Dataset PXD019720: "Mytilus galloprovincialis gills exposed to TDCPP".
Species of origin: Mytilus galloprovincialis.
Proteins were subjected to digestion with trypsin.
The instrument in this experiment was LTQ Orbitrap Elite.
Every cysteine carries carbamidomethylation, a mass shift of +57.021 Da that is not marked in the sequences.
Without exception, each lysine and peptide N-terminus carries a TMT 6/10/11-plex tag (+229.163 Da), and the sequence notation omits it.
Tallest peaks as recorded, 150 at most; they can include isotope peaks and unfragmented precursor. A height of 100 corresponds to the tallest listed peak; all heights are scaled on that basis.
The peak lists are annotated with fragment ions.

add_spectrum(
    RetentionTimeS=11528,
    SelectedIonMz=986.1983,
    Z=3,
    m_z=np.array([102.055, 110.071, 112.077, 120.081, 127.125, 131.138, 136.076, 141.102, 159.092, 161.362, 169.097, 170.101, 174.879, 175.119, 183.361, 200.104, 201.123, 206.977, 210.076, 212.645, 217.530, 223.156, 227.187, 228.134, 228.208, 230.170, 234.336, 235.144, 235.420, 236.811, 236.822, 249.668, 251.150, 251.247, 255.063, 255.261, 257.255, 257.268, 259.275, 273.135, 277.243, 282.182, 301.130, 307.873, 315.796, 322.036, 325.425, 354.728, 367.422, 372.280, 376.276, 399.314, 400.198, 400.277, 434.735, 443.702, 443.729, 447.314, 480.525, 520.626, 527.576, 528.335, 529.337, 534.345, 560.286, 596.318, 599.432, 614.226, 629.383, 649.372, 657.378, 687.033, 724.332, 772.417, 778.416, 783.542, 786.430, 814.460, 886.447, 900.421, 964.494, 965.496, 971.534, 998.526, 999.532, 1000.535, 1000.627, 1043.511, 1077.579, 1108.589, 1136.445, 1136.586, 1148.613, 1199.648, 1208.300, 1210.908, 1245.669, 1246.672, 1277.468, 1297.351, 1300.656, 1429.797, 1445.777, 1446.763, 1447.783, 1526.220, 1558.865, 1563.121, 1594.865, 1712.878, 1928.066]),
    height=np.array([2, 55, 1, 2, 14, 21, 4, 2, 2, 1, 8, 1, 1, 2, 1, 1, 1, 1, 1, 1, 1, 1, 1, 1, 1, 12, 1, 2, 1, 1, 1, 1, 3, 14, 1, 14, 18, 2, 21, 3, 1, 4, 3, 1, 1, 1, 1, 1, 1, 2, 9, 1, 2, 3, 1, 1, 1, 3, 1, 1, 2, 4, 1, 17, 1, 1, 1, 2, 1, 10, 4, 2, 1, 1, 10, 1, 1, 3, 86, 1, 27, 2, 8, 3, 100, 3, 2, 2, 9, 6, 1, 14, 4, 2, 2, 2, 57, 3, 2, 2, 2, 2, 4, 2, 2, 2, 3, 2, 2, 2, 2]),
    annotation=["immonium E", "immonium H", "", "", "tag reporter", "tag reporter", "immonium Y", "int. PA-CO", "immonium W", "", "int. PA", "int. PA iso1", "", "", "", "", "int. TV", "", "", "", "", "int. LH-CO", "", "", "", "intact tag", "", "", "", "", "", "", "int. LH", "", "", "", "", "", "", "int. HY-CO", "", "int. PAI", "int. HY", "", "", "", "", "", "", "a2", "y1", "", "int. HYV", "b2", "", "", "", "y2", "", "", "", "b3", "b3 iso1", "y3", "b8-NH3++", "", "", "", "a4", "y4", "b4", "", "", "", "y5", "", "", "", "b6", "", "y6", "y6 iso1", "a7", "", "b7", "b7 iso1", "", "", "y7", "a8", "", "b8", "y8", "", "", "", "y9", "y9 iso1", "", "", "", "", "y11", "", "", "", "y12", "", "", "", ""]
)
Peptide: GIQENDLHYVLTVPAIWEDSAK
P(correct): 99%
Next best: none
Mods: only the fixed ones | Theoretical neutral mass: 2955.5748 Da | Intensity explained: 77% | Bonds covered: 17 of 21 | From protein: Heat shock 70 kDa protein (MGAL_10B050492, A0A8B6ET28) | Location: 143-164 | Protein's organism: Mytilus galloprovincialis | Measured neutral mass: 2955.573 Da